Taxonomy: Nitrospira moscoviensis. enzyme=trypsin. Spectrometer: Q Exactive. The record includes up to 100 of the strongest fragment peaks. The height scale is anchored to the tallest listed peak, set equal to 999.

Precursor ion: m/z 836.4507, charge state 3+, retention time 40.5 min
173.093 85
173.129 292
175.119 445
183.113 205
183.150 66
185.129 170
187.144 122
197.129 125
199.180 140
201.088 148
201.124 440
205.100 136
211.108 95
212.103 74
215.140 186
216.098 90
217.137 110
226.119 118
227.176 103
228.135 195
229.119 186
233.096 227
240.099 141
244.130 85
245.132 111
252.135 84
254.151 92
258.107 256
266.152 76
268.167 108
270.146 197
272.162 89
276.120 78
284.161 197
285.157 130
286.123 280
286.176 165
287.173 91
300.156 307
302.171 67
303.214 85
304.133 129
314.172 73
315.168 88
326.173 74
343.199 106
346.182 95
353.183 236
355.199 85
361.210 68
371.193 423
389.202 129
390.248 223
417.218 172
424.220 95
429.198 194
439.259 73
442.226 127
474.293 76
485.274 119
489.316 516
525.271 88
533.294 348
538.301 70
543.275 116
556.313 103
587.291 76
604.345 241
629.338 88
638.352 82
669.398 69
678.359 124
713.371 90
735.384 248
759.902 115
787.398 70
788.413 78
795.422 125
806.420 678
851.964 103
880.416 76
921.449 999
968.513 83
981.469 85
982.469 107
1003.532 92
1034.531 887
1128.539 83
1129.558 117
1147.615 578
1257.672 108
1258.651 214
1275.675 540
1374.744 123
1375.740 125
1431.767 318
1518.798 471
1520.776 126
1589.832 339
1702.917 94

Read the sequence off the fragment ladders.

The precursor is at m/z 836.4507, its charge is 3+, and its neutral mass is 2506.330 Da.

y series from the C-terminal end, starting value H2O + H+ (19.018):
y1 175.119: +156.101 = R
y2 303.214: +128.095 = K
y3 390.248: +87.034 = S
y4 489.316: +99.068 = V
y5 604.345: +115.029 = D
y6 735.384: +131.039 = M
y7 806.420: +71.036 = A
y8 921.449: +115.029 = D
y9 1034.531: +113.082 = L/I
y10 1147.615: +113.084 = L/I
y11 1275.675: +128.060 = Q
y12 1374.744: +99.069 = V
y13 1431.767: +57.023 = G
y14 1518.798: +87.031 = S
y15 1589.832: +71.034 = A
y16 1702.917: +113.085 = L/I
End of the y ladder to MH+: 804.42 = a stretch that the mass alone does not identify

b series, N-terminal end first, starting from the mass of a proton (1.007):
b2 201.124: +200.117 = perhaps L/I + S, or T + V (order unknown)
b4 389.202: +188.078 = perhaps G + M, or S + T (order unknown)

b 389.202 plus y 1702.917 differs from the neutral mass plus two protons by 416.23 = a stretch that the mass alone does not identify

Combined: [200.117 Da][188.078 Da][416.23 Da]LASGVQLLDAMDVSKR. These steps give only the mass of each gap. Each L may be isoleucine.

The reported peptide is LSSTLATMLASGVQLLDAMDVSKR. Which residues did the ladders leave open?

200.117 Da is LS, whose residues add up to 200.116.
188.078 Da is ST, whose residues add up to 188.080.
416.23 Da is LATM, whose residues add up to 416.209.
The peptide's calculated mass is 2506.313 Da.

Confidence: very high, 99%
Fragment matches: [(921.449, "y8"), (1034.531, "y9"), (806.420, "y7"), (1147.615, "y10"), (1275.675, "y11"), (489.316, "y4"), (1518.798, "y14"), (175.119, "y1"), (201.124, "b2"), (371.193, "b4-18"), (1589.832, "y15"), (1431.767, "y13"), (300.156, "int(LDA)"), (173.129, "a2"), (286.123, "int(ATM-18)"), (258.107, "int(SST-18)"), (735.384, "y6"), (604.345, "y5"), (233.096, "int(TM)"), (390.248, "y3"), (1258.651, "y11-17"), (183.113, "b2-18"), (284.161, "int(STL-18)"), (270.146, "b3-18"), (228.135, "int(VQ)"), (215.140, "int(TL)"), (229.119, "int(LD)"), (417.218, "int(LATM)"), (185.129, "int(LA)"), (286.176, "int(TLA)"), (199.180, "int(LL-28)"), (205.100, "int(TM-28)"), (285.157, "int(GVQ)"), (304.133, "int(ATM)"), (389.202, "b4"), (1375.740, "y12 13C"), (197.129, "int(TL-18)"), (795.422, "y15(2+)"), (1374.744, "y12"), (187.144, "int(TL-28)"), (226.119, "int(SGV-18)"), (759.902, "y14(2+)"), (245.132, "int(ML)"), (217.137, "int(ML-28)"), (268.167, "int(TLA-18)"), (1257.672, "y11-18"), (851.964, "y16(2+)"), (227.176, "int(LL)"), (346.182, "int(TML)"), (1702.917, "y16"), (254.151, "int(LAS-18)"), (1003.532, "y19(2+)"), (216.098, "int(ASG)"), (272.162, "int(LAS)"), (315.168, "int(ASGV)"), (629.338, "y11-18(2+)"), (244.130, "int(SGV)"), (303.214, "y2"), (173.093, "int(AT)"), (276.120, "int(SST)"), (788.413, "y7-18"), (787.398, "b8-18"), (361.210, "a4"), (302.171, "int(STL)")]